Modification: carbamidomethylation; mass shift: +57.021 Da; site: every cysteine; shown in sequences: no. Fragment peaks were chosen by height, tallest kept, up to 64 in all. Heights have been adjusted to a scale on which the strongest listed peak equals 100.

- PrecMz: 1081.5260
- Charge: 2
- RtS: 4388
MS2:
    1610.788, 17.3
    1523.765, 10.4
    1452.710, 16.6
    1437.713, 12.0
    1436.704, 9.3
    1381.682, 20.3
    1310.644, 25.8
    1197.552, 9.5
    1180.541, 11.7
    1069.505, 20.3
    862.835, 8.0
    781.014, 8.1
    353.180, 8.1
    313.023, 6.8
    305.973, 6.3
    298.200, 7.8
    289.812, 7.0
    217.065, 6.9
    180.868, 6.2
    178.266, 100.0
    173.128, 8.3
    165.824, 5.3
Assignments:
y9	1069.505
y10	1197.552
y11	1310.644
y12	1381.682
y13	1452.710
y14	1523.765
y15	1610.788
y10-NH3	1180.541
a2	173.128
Peptide matches: {"SLSTYSAAALQSDLEDSLYK": "90%"}
Chemical formula: C94H148N22O36
Bonds covered: 7 of 19
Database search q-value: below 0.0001
Precursor neutral mass: 2161.037 Da

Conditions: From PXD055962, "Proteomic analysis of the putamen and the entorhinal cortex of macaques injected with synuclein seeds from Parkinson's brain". Recorded for this sample: organism: Papio (baboon). The proteins were cleaved with trypsin. The peptide ions were fragmented by HCD; the mass spectrometer was Orbitrap Fusion Lumos.